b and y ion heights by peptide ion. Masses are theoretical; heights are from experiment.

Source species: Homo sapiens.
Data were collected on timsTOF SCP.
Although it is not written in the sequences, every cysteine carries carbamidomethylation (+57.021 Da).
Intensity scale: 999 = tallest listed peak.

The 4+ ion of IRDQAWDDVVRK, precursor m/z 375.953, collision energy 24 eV
303.214 : 753 = y2
385.219 : 430 = b3
402.282 : 999 = y3
501.351 : 815 = y4
584.315 : 338 = b5
616.378 : 138 = y5
731.405 : 860 = y6

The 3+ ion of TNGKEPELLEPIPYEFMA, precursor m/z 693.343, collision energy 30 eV
401.214 : 477 = b4
435.222 : 704 = b8++
491.764 : 545 = b9++
497.206 : 454 = y4
530.257 : 454 = b5
556.285 : 885 = b10++
604.812 : 647 = b11++
661.354 : 999 = b12++
756.352 : 420 = b7
757.323 : 114 = y6
855.933 : 545 = b15++
869.436 : 284 = b8
870.407 : 307 = y7
929.467 : 715 = b16++
967.459 : 636 = y8
1111.563 : 477 = b10
1321.700 : 431 = b12

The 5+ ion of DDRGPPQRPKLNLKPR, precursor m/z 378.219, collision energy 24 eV
272.172 : 898 = y2
387.162 : 494 = b3
400.267 : 707 = y3
444.184 : 494 = b4
513.351 : 471 = y4
574.302 : 999 = b10++
627.394 : 471 = y5

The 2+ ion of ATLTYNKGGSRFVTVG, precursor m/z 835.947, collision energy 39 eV
276.155 : 546 = y3
286.176 : 679 = b3
387.224 : 653 = b4
522.292 : 759 = y5
765.425 : 173 = y7
792.425 : 320 = b7
822.447 : 999 = y8
849.446 : 133 = b8
879.468 : 866 = y9
1007.563 : 599 = y10
1121.606 : 666 = y11
1284.670 : 426 = y12
1385.717 : 373 = y13

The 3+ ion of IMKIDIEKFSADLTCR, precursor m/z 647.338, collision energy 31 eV
373.227 : 271 = b3
436.197 : 410 = y3
486.311 : 697 = b4
549.274 : 666 = y9++
549.281 : 565 = y4
601.338 : 155 = b5
603.334 : 318 = b10++
613.795 : 999 = y10++
664.308 : 240 = y5
670.337 : 256 = y11++
696.366 : 101 = b12++
714.422 : 511 = b6
727.851 : 372 = y12++
735.345 : 194 = y6
752.908 : 426 = b13++
784.393 : 612 = y13++
822.377 : 767 = y7
843.464 : 480 = b7
848.440 : 457 = y14++
913.961 : 488 = y15++
969.446 : 310 = y8
1097.541 : 511 = y9

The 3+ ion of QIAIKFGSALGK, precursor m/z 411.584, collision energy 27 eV
313.187 : 536 = b3
317.218 : 652 = y3
388.255 : 252 = y4
404.240 : 999 = y8++
475.287 : 568 = y5
515.308 : 210 = b10++
532.309 : 463 = y6
679.377 : 641 = y7
807.472 : 662 = y8
920.556 : 431 = y9

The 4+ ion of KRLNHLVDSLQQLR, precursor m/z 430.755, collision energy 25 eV
288.203 : 305 = y2
325.198 : 906 = b5++
381.740 : 703 = b6++
416.262 : 931 = y3
431.275 : 999 = b7++
488.788 : 872 = b8++
512.330 : 339 = b4
532.304 : 169 = b9++
544.320 : 322 = y4
649.389 : 948 = b5
657.404 : 381 = y5
762.473 : 550 = b6
859.463 : 474 = y7
1176.685 : 76 = b10

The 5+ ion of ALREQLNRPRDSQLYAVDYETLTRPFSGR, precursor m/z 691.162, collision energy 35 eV
341.230 : 759 = b3
466.241 : 759 = y4
467.267 : 708 = y8++
517.791 : 978 = y9++
563.294 : 999 = y5
582.312 : 624 = y10++
598.331 : 645 = b5
617.860 : 843 = b10++
663.844 : 999 = y11++
675.373 : 458 = b11++
718.889 : 677 = b12++
719.395 : 874 = y6
721.357 : 448 = y12++
770.891 : 416 = y13++
782.919 : 926 = b13++
806.410 : 468 = y14++
825.458 : 843 = b7
839.461 : 635 = b14++
887.942 : 406 = y15++
956.511 : 624 = b16++
1008.513 : 343 = y17++

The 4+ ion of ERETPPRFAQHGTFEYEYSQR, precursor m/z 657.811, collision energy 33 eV
286.151 : 256 = b2
303.178 : 427 = y2
390.210 : 512 = y3
415.194 : 261 = b3
423.193 : 622 = y6++
433.728 : 331 = b7++
516.241 : 598 = b4
542.780 : 246 = b9++
553.273 : 999 = y4
606.810 : 567 = b10++
675.339 : 718 = b11++
682.315 : 793 = y5
703.850 : 351 = b12++
708.813 : 45 = y11++
754.374 : 442 = b13++
827.908 : 326 = b14++
845.379 : 708 = y6
892.429 : 171 = b15++
974.421 : 191 = y7
1121.490 : 201 = y8

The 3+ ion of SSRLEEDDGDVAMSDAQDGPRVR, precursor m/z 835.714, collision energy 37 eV
264.174 : 681 = y4++
292.685 : 999 = y5++
331.172 : 551 = b3
449.746 : 523 = y8++
527.341 : 523 = y4
552.726 : 551 = b10++
573.299 : 448 = b5
584.363 : 261 = y5
602.260 : 868 = b11++
616.296 : 765 = y11++
699.390 : 430 = y6
701.349 : 924 = y13++
787.373 : 467 = y15++
817.369 : 598 = b7
844.886 : 205 = y16++
902.400 : 961 = y17++
989.417 : 327 = b9
1104.444 : 187 = b10
1274.550 : 177 = b12

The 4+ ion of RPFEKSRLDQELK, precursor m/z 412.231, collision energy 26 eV
254.161 : 405 = b2
260.197 : 364 = y2
373.203 : 394 = b6++
401.230 : 548 = b3
451.254 : 400 = b7++
494.775 : 287 = y8++
507.796 : 159 = b8++
517.298 : 307 = y4
530.272 : 999 = b4
565.309 : 369 = b9++
629.339 : 369 = b10++
693.860 : 205 = b11++
696.878 : 333 = y11++
745.409 : 374 = y6

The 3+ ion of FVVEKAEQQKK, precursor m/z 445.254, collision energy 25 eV
247.144 : 230 = b2
403.266 : 343 = y3
430.253 : 695 = y7++
494.775 : 530 = y8++
531.325 : 243 = y4
544.309 : 999 = y9++
593.843 : 525 = y10++
594.325 : 295 = b10++
660.367 : 608 = y5
731.405 : 334 = y6
859.500 : 100 = y7
988.542 : 82 = y8

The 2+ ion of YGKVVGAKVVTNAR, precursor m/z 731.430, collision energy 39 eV
349.187 : 720 = b3
360.199 : 426 = y3
448.255 : 279 = b4
461.247 : 999 = y4
547.324 : 426 = b5
560.315 : 514 = y5
659.383 : 646 = y6
675.382 : 441 = b7
858.516 : 646 = y8
915.537 : 617 = y9